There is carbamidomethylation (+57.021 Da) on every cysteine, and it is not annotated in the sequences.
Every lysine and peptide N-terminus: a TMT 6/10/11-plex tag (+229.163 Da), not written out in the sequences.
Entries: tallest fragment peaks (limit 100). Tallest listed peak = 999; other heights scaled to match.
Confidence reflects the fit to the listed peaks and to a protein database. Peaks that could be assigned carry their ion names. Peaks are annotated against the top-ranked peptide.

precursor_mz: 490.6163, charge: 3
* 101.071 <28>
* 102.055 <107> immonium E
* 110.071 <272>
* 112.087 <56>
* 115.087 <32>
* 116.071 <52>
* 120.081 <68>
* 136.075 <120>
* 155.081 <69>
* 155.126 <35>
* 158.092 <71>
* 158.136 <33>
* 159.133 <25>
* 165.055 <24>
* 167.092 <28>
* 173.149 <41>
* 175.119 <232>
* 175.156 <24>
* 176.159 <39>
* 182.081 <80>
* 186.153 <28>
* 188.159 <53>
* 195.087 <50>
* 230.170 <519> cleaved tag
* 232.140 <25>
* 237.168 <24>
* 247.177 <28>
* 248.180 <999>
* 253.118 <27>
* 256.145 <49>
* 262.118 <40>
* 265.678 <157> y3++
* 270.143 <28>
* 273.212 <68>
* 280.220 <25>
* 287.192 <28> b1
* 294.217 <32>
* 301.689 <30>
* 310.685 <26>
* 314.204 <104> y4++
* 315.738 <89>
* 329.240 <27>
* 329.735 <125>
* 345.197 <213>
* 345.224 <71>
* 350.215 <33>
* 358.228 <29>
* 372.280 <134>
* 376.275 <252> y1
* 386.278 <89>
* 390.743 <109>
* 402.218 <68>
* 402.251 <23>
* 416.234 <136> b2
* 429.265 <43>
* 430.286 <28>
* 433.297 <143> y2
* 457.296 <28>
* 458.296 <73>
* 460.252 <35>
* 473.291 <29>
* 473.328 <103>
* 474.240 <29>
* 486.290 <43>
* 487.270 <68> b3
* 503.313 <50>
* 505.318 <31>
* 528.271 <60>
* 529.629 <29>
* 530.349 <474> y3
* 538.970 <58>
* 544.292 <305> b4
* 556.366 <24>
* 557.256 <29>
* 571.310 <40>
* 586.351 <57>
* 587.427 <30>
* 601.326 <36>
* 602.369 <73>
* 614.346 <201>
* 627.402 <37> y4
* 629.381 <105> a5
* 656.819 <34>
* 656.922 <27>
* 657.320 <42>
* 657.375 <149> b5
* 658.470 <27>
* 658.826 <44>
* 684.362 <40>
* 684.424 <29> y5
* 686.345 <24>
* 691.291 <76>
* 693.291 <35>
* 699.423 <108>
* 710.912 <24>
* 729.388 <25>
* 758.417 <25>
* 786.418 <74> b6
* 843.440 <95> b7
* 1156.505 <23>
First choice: GEAGLEGPPGK
P(correct): 99%
Share of listed intensity explained: 33%
Source protein: Collagen alpha-1(V) chain (Col5a1, O88207)
Taxon: Mus musculus
Neutral mass: 1468.827 Da

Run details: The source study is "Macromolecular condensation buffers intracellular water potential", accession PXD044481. The sample material stems from Mus musculus. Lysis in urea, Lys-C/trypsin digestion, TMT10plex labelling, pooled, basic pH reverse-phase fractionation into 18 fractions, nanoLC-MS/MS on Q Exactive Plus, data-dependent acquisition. The sample: material: primary lung fibroblasts; tmt channels: control, hypoosmotic, hyperosmotic, low temperature, high temperature (duplicates) mixed in one run. The enzyme used for digestion was trypsin. Ions fragmented via HCD.